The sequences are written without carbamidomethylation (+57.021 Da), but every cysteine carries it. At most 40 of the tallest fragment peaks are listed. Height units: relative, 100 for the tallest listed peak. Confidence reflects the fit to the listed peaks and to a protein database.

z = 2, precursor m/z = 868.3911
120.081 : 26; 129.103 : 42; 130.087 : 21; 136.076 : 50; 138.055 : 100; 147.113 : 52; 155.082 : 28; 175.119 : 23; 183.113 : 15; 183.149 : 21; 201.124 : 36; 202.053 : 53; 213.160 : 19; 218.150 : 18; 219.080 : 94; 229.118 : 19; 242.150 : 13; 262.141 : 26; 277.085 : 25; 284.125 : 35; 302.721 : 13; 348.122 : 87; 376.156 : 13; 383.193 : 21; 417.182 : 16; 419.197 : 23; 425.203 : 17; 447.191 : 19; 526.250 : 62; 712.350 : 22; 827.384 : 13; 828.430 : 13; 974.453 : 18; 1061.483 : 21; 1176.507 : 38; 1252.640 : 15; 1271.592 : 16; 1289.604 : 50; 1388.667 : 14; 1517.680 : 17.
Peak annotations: 147.113 = y(1) +K | 262.141 = y(2) +D | 425.203 = y(3) +Y | 526.250 = y(4) +T | 712.350 = y(6) +SV | 827.384 = y(7) +D | 974.453 = y(8) +F | 1061.483 = y(9) +S | 1176.507 = y(10) +D | 1289.604 = y(11) +L | 1388.667 = y(12) +V | 1517.680 = y(13) +E | 219.080 = b(2) +AM[Oxidation] | 348.122 = b(3) +E | 447.191 = b(4) +V | 129.103 = y(1)-H2O | 130.087 = y(1)-NH3 | 1271.592 = y(11)-H2O | 155.082 = b(2)-CH4SO | 284.125 = b(3)-CH4SO | 383.193 = b(4)-CH4SO | 419.197 = a(4) | 183.113 = int VT-H2O | 201.124 = int VT | 213.160 = int VL | 229.118 = int EV | 277.085 = int M[Oxidation]E | 376.156 = int M[Oxidation]EV | 120.081 = imm F | 136.076 = imm Y
Plausible peptides:
1. AM[Oxidation]EVLDSFDSVTYDK [99%]
Elemental formula: C75H114N16O29S | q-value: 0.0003 | Organism: Caenorhabditis elegans | Observed mass: 1734.768 Da

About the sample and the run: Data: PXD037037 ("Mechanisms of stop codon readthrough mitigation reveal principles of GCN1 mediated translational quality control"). Species listed for the study: Caenorhabditis elegans and Homo sapiens. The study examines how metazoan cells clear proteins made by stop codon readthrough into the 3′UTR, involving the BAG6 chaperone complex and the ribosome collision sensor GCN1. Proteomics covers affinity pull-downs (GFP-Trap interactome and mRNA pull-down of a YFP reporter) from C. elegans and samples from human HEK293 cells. The proteins were cleaved with trypsin. Acquired on Q Exactive HF with HCD.